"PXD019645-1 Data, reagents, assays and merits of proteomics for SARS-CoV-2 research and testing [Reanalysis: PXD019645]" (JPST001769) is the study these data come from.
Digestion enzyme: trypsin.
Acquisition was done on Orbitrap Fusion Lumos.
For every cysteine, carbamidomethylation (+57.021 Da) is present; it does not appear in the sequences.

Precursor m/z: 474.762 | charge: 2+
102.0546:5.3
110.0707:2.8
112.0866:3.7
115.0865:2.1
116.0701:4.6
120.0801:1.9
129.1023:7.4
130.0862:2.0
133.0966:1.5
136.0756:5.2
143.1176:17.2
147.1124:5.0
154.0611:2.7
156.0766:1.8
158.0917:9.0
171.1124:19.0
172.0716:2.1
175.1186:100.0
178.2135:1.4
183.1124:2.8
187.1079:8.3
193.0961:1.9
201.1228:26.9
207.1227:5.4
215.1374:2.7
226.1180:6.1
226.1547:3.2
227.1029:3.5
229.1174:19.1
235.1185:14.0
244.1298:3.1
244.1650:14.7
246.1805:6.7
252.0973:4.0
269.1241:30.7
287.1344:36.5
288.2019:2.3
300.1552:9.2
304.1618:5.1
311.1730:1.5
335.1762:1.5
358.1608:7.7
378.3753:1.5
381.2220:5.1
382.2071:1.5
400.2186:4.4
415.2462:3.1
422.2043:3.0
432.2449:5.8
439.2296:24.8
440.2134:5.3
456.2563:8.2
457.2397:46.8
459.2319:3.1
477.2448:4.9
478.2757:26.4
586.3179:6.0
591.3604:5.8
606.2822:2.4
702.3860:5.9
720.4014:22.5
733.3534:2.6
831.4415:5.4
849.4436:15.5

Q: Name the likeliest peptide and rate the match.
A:
1) VEEIPHPK, probability 0.99

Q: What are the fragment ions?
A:
147.1124: y1
244.1650: y2
381.2220: y3
478.2757: y4
591.3604: y5
720.4014: y6
849.4436: y7
229.1174: b2
358.1608: b3
129.1023: y1-H2O
130.0862: y1-NH3
226.1547: y2-H2O
702.3860: y6-H2O
201.1228: a2
477.2448: int EIPH
102.0546: imm. E
110.0707: imm. H

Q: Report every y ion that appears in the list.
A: y1, y2, y3, y4, y5, y6 and y7.

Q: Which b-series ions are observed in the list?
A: b2 and b3.

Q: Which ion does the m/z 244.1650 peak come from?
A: Identity of m/z 244.1650: y2 - the last 2 residues (PK), charge 1+.